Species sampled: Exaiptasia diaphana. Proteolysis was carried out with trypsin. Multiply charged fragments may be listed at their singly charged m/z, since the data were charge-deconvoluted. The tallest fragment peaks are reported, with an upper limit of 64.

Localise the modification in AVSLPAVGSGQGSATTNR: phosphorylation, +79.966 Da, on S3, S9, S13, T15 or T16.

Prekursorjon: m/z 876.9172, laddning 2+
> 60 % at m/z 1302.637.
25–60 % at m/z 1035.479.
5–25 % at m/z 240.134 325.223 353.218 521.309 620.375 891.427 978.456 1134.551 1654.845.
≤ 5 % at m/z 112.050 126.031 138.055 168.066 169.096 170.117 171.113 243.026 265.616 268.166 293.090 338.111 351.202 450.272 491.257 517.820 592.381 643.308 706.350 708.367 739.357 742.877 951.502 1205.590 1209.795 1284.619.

Agreement with y11 at 1035.479, y12 at 1134.551 and y14 at 1302.637 is found for S3 but not for S9. Agreement with y11 at 1035.479, y12 at 1134.551 and y14 at 1302.637 is found for S3 but not for S13. Judged by y11 at 1035.479, y12 at 1134.551 and y14 at 1302.637, the fit is to S3 and not to T15. Localized to S3: AVS(ph)LPAVGSGQGSATTNR.

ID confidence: 99%
Assignments: {"y14": 1302.637, "y11": 1035.479, "b4-H3PO4": 353.218, "y12": 1134.551, "b7-H3PO4": 620.375, "b3-H3PO4": 240.134, "y9": 891.427, "b6-H3PO4": 521.309, "y10": 978.456, "y7": 706.350, "b5-H3PO4": 450.272, "b3": 338.111, "b2": 171.113, "y13": 1205.590, "y16-H3PO4++": 742.877, "y4": 491.257, "y15++": 708.367, "y14-H2O": 1284.619, "int PAV": 268.166, "y14-NH3++": 643.308, "int PA": 169.096}